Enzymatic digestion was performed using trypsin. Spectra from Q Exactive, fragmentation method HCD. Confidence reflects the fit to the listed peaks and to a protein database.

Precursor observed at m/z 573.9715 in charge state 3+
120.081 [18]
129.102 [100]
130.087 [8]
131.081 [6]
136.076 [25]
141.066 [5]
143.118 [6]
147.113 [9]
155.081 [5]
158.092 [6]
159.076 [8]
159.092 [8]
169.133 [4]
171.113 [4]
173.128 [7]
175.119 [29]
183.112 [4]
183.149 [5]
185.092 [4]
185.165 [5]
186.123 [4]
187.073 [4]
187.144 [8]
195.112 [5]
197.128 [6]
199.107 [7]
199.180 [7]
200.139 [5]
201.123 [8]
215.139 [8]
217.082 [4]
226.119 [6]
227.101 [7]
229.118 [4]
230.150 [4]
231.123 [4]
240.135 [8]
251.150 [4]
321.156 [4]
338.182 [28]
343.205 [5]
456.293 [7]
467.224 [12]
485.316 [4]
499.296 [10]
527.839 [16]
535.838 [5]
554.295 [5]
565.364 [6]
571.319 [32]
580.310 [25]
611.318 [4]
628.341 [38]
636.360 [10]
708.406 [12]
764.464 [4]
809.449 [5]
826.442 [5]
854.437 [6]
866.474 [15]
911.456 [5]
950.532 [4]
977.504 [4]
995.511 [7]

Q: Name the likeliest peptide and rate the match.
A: {"RVSIDGPEGTKIEYR": 0.99}

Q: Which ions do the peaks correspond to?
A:
b2-17(2+) 120.081
GT-28 internal 131.081
immonium Y 136.076
GT-18 internal 141.066
GP internal 155.081
y1-17 158.092
GT internal 159.076
SI-28 internal 173.128
y1 175.119
SI-18 internal 183.112
EG internal 187.073
PE-28 internal 199.107
SI internal 201.123
PE internal 227.101
ID internal 229.118
TK internal 230.150
y2-17 321.156
y2 338.182
b3 343.205
b4 456.293
y3 467.224
b5-17 554.295
b5 571.319
y4 580.310
b6-17 611.318
b6 628.341
y5 708.406
y6 809.449
a8 826.442
b8 854.437
y7 866.474
b9 911.456
y8-18 977.504
y8 995.511

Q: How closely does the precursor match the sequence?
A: The theoretical m/z is 573.9723, which gives an error of -1.4 ppm.